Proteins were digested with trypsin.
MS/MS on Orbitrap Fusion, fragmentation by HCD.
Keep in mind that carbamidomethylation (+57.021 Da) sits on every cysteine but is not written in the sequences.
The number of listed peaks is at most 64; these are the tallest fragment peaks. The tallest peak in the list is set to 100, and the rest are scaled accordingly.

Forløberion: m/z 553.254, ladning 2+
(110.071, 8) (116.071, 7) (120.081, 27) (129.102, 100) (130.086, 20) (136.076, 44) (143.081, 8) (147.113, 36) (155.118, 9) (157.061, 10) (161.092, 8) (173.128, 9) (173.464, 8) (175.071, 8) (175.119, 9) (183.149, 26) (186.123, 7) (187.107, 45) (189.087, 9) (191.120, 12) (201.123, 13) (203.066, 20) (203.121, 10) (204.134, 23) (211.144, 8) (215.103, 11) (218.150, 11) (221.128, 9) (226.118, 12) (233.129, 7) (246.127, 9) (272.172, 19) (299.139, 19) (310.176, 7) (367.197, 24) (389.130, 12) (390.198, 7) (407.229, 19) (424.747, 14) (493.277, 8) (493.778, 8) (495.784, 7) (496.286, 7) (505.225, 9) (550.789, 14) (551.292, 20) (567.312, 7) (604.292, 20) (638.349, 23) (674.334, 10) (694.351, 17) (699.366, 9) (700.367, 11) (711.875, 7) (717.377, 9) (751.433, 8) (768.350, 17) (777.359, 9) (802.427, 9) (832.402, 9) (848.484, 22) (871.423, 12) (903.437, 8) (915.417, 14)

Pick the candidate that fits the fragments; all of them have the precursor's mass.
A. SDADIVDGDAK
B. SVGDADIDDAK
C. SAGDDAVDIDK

Option A: SDADIVDGDAK.

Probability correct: 0.99
Matched peaks: 129.102 -> y1-H2O, 130.086 -> y1-NH3, 147.113 -> y1, 175.071 -> a2, 201.123 -> y2-NH3, 203.066 -> b2, 218.150 -> y2, 389.130 -> b4, 390.198 -> y4, 505.225 -> y5, 604.292 -> y6, 699.366 -> y7-H2O, 717.377 -> y7, 832.402 -> y8, 903.437 -> y9